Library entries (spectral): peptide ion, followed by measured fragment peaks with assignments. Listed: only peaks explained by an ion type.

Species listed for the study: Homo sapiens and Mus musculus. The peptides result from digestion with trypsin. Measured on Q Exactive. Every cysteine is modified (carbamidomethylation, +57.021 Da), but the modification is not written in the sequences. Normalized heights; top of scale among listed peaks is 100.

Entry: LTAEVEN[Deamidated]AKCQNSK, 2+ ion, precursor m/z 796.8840
129.102 (I=41) "y1-H2O"
187.144 (I=64) "a2"
197.129 (I=39) "b2-H2O"
201.087 (I=46) "internal-AE"
215.138 (I=49) "b2"
234.144 (I=25) "y2"
268.165 (I=55) "b3-H2O"
397.205 (I=35) "b4-H2O"
415.219 (I=51) "b4"
636.276 (I=28) "y5"
689.820 (I=93) "y12++"
740.341 (I=82) "y13++"
787.884 (I=44) "prec-H2O++"
835.413 (I=43) "y7"
950.431 (I=51) "y8"
1079.478 (I=100) "y9"
1178.547 (I=48) "y10"
1378.615 (I=43) "y12"
Assignment confidence: near certain, 99%

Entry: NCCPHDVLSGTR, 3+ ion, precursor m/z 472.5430
110.071 (I=32) "imm. H"
112.087 (I=9) "imm. R-NH3"
133.043 (I=11) "imm. C(cam)"
158.092 (I=14) "y1-NH3"
175.119 (I=40) "y1"
258.144 (I=12) "internal-LSG"
275.080 (I=10) "b2"
333.188 (I=20) "y3"
392.628 (I=8) "b6++"
420.218 (I=100) "y4"
442.731 (I=61) "y8++"
482.252 (I=11) "y9-H2O++"
491.257 (I=62) "y9++"
533.303 (I=40) "y5"
562.269 (I=9) "y10-H2O++"
562.760 (I=19) "y10-NH3++"
571.273 (I=13) "y10++"
632.374 (I=20) "y6"
651.285 (I=21) "y11++"
729.390 (I=11) "y7-H2O"
747.395 (I=56) "y7"
884.451 (I=14) "y8"
981.508 (I=11) "y9"
Assignment confidence: near certain, 99%

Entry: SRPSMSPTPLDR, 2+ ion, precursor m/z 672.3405
112.086 (I=6) "imm. R-NH3"
158.092 (I=10) "y1-NH3"
175.118 (I=100) "y1"
227.113 (I=60) "b2-NH3"
244.139 (I=48) "b2"
483.254 (I=21) "y4-NH3"
500.280 (I=6) "y4"
550.774 (I=21) "y10++"
663.339 (I=28) "prec-H2O++"
698.376 (I=11) "y6"
785.412 (I=13) "y7"
844.394 (I=20) "b8"
916.454 (I=8) "y8"
1100.534 (I=69) "y10"
1169.556 (I=54) "b11"
Assignment confidence: near certain, 99%

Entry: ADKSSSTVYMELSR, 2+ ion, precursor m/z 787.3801
136.075 (I=10) "imm. Y"
175.119 (I=16) "y1"
187.071 (I=7) "b2"
262.150 (I=12) "y2"
297.155 (I=23) "b3-H2O"
315.164 (I=18) "b3"
375.235 (I=14) "y3"
384.187 (I=11) "b4-H2O"
402.197 (I=35) "b4"
471.217 (I=9) "b5-H2O"
489.233 (I=10) "b5"
504.276 (I=12) "y4"
635.316 (I=19) "y5"
694.346 (I=45) "y12++"
751.863 (I=11) "y13++"
778.367 (I=15) "prec-H2O++"
778.863 (I=20) "prec-NH3++"
798.380 (I=55) "y6"
897.449 (I=30) "y7"
998.493 (I=33) "y8"
1085.525 (I=42) "y9"
1172.558 (I=72) "y10"
1241.587 (I=7) "y11-H2O"
1259.592 (I=100) "y11"
Assignment confidence: near certain, 99%